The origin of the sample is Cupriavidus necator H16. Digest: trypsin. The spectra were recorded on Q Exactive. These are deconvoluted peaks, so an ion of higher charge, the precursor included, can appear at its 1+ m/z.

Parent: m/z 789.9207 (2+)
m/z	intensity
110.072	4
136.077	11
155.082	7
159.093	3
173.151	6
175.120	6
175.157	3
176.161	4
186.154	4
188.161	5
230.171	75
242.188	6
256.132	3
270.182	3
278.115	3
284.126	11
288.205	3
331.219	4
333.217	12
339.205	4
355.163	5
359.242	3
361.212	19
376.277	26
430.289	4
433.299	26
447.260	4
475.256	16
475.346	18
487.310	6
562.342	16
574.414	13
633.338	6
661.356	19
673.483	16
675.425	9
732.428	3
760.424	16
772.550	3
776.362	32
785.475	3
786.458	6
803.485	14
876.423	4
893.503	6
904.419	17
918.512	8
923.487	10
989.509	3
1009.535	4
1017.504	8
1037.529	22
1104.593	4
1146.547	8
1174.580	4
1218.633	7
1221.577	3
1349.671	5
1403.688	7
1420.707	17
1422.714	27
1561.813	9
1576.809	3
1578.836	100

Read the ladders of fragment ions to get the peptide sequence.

Precursor m/z = 789.9207, charge = 2+, neutral mass = 1577.827 Da.

From the C-terminus, the y series, with water plus one proton (19.018) as its origin:
y1 376.277: +357.259 = K(+229.16)
y2 433.299: +57.022 = G
y3 562.342: +129.043 = E
y4 675.425: +113.083 = L/I
y5 803.485: +128.060 = Q
y6 918.512: +115.027 = D
y7 1104.593: +186.081 = W
y8 1218.633: +114.040 = N
Intact peptide (MH+) less the final y ion: 360.20 = M with the terminal +229.16

b ions in order from the N-terminus, measured from a proton (1.007):
b1 361.212: +360.205 = M with the terminal +229.16
b2 475.256: +114.044 = N
b4 776.362: +301.106 = a gap consistent with D + W
b5 904.419: +128.057 = Q
b6 1017.504: +113.085 = L/I
b7 1146.547: +129.043 = E
How far from the last b ion to MH+ minus water? 414.28 = a gap consistent with G + K(+229.16)

The match is the peptide (tmt)-MNWDQIEGK(tmt). Its calculated mass is 1577.828 Da. These steps cannot tell L from I.

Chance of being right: 0.99
Explained peaks:
  159.09 imm(W)
  230.17 whole tag
  333.22 a1
  361.21 b1
  376.28 y1
  433.30 y2
  447.26 a2
  475.26 b2
  562.34 y3
  633.34 a3
  675.43 y4
  776.36 b4
  785.48 y5-H2O
  786.46 y5-NH3
  803.49 y5
  876.42 a5
  904.42 b5
  918.51 y6
  989.51 a6
  1017.50 b6
  1104.59 y7
  1146.55 b7
  1218.63 y8
  1578.84 parent